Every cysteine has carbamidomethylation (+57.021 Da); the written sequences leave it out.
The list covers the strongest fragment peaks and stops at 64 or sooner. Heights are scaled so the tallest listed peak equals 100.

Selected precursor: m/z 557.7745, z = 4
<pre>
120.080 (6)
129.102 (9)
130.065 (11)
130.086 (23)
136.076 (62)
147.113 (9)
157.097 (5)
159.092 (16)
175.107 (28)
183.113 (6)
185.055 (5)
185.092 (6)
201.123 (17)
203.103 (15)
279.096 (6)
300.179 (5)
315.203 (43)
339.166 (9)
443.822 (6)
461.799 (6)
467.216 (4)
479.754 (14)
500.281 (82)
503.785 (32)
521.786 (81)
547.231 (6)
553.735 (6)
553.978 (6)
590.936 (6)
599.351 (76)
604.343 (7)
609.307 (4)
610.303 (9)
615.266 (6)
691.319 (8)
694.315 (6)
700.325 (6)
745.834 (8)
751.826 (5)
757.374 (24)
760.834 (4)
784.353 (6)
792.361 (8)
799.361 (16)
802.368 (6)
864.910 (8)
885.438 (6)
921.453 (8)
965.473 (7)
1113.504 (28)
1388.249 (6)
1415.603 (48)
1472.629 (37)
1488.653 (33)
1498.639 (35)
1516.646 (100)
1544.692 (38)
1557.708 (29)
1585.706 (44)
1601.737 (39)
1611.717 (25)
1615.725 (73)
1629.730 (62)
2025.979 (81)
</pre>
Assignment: TTPSIIAYTQDGETLVGQPAK + a calcium ion in place of two protons (+37.947 Da) (site open) (prob. 0.90)
Measured neutral mass: 2227.069 Da
Explained peaks:
m/z 1516.646: b14
m/z 2025.979: y19
m/z 599.351: y6
m/z 1615.725: y15
m/z 1629.730: b15
m/z 136.076: immonium Y
m/z 1415.603: b13
m/z 315.203: y3
m/z 1601.737: a15
m/z 1544.692: y14
m/z 1498.639: b14-H2O
m/z 1488.653: a14
m/z 175.107: a2
m/z 1611.717: b15-H2O
m/z 130.086: y1-NH3
m/z 201.123: y2-NH3
m/z 799.361: y15-H2O^2+
m/z 203.103: b2
m/z 147.113: y1
m/z 129.102: y1-H2O
m/z 864.910: y16^2+
m/z 921.453: y17^2+
m/z 691.319: y13^2+
m/z 185.092: b2-H2O
m/z 157.097: int(VG)
m/z 300.179: y6^2+

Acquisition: Digested with trypsin. Instrument | Orbitrap Fusion Lumos. Note that fragments of known charge are reported as if singly charged.